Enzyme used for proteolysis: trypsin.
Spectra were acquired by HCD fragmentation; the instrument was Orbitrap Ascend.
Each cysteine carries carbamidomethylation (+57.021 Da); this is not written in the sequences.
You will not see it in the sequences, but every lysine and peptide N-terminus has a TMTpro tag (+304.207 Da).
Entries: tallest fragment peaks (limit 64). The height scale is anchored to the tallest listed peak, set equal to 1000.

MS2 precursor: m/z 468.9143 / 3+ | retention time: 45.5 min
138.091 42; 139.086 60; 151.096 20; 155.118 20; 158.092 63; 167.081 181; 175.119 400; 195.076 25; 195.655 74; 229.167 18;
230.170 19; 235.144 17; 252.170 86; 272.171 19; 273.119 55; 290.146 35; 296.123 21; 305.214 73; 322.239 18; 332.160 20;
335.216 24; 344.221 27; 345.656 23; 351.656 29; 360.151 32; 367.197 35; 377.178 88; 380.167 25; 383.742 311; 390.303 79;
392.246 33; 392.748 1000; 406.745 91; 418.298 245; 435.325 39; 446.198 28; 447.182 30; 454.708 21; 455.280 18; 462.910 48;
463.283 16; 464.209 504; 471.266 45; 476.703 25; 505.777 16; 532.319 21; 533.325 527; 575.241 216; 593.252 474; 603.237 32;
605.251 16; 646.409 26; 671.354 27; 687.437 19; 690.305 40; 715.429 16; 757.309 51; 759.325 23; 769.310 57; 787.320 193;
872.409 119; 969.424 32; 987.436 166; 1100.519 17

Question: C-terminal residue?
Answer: The residue is arginine (R).

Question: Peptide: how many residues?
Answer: Residue count: 10.

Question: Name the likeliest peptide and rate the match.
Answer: IDLS(-18.01)PESSDR 0.90

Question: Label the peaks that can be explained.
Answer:
139.086  internal S(-18.01)P-CO
158.092  y1-NH3
167.081  internal S(-18.01)P
175.119  y1
273.119  y2-NH3
290.146  y2
296.123  internal S(-18.01)PE
305.214  intact tag
345.656  y6^2
360.151  y3-NH3
377.178  y3
380.167  y7^2
390.303  a1
418.298  b1
446.198  y4-H2O
447.182  y4-NH3
462.910  p-H2O^3
464.209  y4
533.325  b2
575.241  y5-H2O
593.252  y5
646.409  b3
687.437  a4
690.305  y6
715.429  b4
759.325  y7
872.409  y8
969.424  y9-H2O
987.436  y9

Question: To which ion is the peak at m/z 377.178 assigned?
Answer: mz=377.178; ion=y3; description=the last 3 residues (SDR), charge 1+

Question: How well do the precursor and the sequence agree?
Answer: Referenced to the computed m/z of 468.9145, the error is -0.5 ppm.

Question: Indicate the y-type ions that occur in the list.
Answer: y1, y2, y3, y4, y5, y6, y7, y8 and y9.

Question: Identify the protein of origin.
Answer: Zinc finger and BTB domain-containing protein 5 (ZBTB5, O15062), residues 368 to 377.